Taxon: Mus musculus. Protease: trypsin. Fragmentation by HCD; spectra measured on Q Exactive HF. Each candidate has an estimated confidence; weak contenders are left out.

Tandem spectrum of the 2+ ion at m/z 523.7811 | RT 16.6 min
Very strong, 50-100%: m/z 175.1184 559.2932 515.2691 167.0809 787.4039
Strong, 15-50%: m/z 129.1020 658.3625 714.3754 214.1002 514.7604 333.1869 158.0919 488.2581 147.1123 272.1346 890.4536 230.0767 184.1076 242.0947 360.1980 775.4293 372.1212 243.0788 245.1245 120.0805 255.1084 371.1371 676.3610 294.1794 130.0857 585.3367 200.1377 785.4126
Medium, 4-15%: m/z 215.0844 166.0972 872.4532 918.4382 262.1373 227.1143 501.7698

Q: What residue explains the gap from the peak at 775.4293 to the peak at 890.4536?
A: Taking the difference yields 115.0243, in agreement with aspartate (D), residue mass 115.0269.

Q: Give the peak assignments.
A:
| m/z | ion |
|---|---|
| 175.1184 | y1 |
| 515.2691 | prec-NH3++ |
| 714.3754 | b6 |
| 333.1869 | y3 |
| 158.0919 | y1-NH3 |
| 272.1346 | b2 |
| 890.4536 | y8 |
| 775.4293 | y7 |
| 245.1245 | y2-NH3 |
| 255.1084 | b2-NH3 |
| 676.3610 | y6 |
| 585.3367 | b5 |
| 785.4126 | b7 |
| 872.4532 | b8 |

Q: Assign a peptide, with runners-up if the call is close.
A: RDVTLEASR
Est. probability: 99%